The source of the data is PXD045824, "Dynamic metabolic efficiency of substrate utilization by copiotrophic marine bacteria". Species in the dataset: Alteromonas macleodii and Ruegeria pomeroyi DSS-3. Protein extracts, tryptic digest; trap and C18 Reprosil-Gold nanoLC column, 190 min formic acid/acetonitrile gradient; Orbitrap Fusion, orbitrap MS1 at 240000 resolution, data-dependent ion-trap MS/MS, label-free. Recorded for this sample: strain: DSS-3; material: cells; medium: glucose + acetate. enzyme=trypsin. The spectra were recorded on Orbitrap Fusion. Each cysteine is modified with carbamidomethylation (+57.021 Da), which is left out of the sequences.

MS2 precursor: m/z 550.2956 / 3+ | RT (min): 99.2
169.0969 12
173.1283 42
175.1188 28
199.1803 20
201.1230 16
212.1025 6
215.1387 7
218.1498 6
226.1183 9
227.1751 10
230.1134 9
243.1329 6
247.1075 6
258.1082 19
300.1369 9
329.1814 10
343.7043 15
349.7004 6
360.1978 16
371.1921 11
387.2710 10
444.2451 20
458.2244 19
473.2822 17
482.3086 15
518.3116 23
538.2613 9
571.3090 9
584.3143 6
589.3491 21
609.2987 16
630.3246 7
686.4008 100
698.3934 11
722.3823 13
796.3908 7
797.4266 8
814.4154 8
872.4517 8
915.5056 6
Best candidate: SLQEIYTQPAMLVR
Chance of being right: 0.99
PTMs: none
Chemical formula: C73H121N19O22S
Explained intensity: 66%
Bonds covered: 10 of 13
Protein's organism: Ruegeria pomeroyi
Measured neutral mass: 1647.865 Da
Residues whose order the peaks leave open: S1-L2, T7-Q8, L12-V13
Peaks accounted for:
mz,ion
175.1188,y1
387.2710,y3
518.3116,y4
589.3491,y5
686.4008,y6
343.7043,y6²⁺
915.5056,y8
201.1230,b2
329.1814,b3
458.2244,b4
571.3090,b5
797.4266,y7-NH3
173.1283,a2
169.0969,int. PA
212.1025,int. TQ-H2O
215.1387,int. EI-CO
226.1183,int. QP
230.1134,int. TQ
243.1329,int. EI
258.1082,int. QE
300.1369,int. PAM
371.1921,int. LQE